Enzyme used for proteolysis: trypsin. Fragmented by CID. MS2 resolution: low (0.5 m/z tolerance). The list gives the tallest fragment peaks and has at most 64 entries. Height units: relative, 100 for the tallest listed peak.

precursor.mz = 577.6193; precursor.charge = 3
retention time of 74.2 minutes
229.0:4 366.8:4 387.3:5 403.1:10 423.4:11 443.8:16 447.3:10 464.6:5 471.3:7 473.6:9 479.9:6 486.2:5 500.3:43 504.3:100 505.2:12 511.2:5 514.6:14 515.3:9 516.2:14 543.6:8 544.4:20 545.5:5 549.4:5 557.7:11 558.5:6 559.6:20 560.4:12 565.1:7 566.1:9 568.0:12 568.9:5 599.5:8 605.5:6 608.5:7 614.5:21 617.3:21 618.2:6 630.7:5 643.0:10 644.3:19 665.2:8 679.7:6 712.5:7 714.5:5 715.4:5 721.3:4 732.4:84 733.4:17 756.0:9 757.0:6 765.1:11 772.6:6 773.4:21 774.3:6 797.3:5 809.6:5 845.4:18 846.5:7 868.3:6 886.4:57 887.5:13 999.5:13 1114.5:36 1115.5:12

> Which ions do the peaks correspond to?
447.3 y4; 504.3 y5; 617.3 y6; 732.4 y7; 366.8 y7^2; 845.4 y8; 423.4 y8^2; 479.9 y9^2; 544.4 y10^2; 608.5 y11^2; 665.2 y12^2; 765.1 y14^2; 403.1 b4; 516.2 b5; 644.3 b6; 773.4 b7; 886.4 b8; 443.8 b8^2; 999.5 b9; 500.3 b9^2; 1114.5 b10; 557.7 b10^2; 614.5 b11^2; 643.0 b12^2; 486.2 y5-H2O; 715.4 y7-NH3; 756.0 y14-H2O^2; 605.5 b11-H2O^2; 505.2 y5 13C; 618.2 y6 13C; 733.4 y7 13C; 774.3 b7 13C; 846.5 y8 13C; 887.5 b8 13C; 1115.5 b10 13C

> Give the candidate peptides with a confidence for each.
- SDAELQELIDLGNDAK, probability 99%